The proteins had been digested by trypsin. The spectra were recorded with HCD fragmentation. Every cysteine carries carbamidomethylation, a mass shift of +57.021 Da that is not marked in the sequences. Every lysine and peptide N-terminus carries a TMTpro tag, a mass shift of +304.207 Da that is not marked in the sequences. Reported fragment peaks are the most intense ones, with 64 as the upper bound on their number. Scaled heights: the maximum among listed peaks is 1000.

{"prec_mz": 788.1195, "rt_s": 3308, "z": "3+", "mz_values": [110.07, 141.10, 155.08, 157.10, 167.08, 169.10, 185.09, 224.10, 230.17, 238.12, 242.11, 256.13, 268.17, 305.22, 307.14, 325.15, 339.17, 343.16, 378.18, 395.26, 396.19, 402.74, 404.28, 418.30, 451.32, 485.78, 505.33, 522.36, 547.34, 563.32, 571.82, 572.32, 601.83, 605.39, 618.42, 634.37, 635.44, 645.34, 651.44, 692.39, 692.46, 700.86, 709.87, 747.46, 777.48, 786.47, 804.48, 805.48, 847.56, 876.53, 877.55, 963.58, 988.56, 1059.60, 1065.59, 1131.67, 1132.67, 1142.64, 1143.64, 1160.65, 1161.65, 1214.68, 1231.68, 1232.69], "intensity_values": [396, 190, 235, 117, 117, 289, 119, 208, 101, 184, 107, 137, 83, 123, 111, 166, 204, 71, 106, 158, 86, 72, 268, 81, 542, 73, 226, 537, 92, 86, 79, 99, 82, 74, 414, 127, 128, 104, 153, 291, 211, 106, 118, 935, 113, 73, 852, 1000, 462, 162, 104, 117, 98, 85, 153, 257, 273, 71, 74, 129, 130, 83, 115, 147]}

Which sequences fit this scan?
{"VTLEGPSATAPASSPGLAK": "99%"}

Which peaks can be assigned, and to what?
141.10 → AP-CO internal
155.08 → GP internal
157.10 → PS-CO internal
167.08 → PS-H2O internal
169.10 → AP internal
185.09 → PS internal
224.10 → GPS-H2O internal
238.12 → PSA-H2O internal
242.11 → GPS internal
256.13 → PSA internal
268.17 → PGL internal
305.22 → cleaved tag
343.16 → PASS internal
395.26 → y5²⁺
404.28 → b1
451.32 → y1
505.33 → b2
522.36 → y2
618.42 → b3
635.44 → y3
692.46 → y4
747.46 → b4
786.47 → b5-H2O
804.48 → b5
963.58 → y7
988.56 → b7
1059.60 → b8
1131.67 → y9
1132.67 → y9 iso1
1142.64 → b9-H2O
1143.64 → b9-H2O iso1
1160.65 → b9
1161.65 → b9 iso1
1231.68 → b10
1232.69 → b10 iso1